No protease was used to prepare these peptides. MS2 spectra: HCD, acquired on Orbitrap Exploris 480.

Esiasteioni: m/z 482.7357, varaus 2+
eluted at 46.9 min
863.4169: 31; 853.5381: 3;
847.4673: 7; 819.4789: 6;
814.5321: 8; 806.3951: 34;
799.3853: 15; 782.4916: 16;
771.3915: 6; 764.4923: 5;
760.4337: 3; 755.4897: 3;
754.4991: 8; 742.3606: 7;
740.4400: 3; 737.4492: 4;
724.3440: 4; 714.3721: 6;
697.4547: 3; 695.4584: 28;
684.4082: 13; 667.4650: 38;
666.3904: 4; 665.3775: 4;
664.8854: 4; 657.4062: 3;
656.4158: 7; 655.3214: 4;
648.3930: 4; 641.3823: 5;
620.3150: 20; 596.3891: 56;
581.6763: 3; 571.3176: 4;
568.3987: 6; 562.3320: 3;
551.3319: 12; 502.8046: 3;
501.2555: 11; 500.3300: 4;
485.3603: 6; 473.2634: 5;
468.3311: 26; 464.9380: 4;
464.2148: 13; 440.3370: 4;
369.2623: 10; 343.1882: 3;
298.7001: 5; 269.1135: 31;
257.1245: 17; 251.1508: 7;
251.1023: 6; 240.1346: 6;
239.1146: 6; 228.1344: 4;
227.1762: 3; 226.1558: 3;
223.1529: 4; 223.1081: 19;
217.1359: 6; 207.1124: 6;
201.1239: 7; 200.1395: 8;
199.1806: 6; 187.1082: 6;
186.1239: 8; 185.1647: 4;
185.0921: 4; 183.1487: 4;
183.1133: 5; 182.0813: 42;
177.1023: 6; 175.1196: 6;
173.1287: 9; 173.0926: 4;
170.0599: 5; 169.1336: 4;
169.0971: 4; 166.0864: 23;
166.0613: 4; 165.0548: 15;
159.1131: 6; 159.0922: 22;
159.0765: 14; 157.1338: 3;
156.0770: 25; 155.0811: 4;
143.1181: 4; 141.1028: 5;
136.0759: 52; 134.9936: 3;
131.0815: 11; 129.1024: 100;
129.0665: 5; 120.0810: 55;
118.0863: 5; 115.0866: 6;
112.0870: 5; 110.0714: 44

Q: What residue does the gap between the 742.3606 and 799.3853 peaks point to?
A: The peaks are 57.0247 apart, matching glycine (G) with residue mass 57.0215.

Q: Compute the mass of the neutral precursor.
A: 963.457 Da. Working: subtract the proton mass 1.00728 from the m/z, then multiply by 2.

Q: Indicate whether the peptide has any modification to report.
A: Negative.

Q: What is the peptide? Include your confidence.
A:
#1 TGWRPGSGF [99%]

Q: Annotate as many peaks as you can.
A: F immonium = 120.0810 | y7 = 806.3951 | y8 = 863.4169 | y1 = 166.0864 | W immonium = 159.0922 | y6 = 620.3150 | y2 = 223.1081 | b8 = 799.3853 | b2 = 159.0765 | y5 = 464.2148 | a2 = 131.0815 | b4 = 501.2555 | b7 = 742.3606 | a8 = 771.3915 | a7 = 714.3721 | R-17 immonium = 112.0870 | a4 = 473.2634

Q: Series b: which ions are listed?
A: b2, b4, b7 and b8.

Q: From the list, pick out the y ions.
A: y1, y2, y5, y6, y7 and y8.

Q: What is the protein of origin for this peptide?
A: Pyruvate kinase PKM (PKM, P14618, Homo sapiens), residues 513 to 521.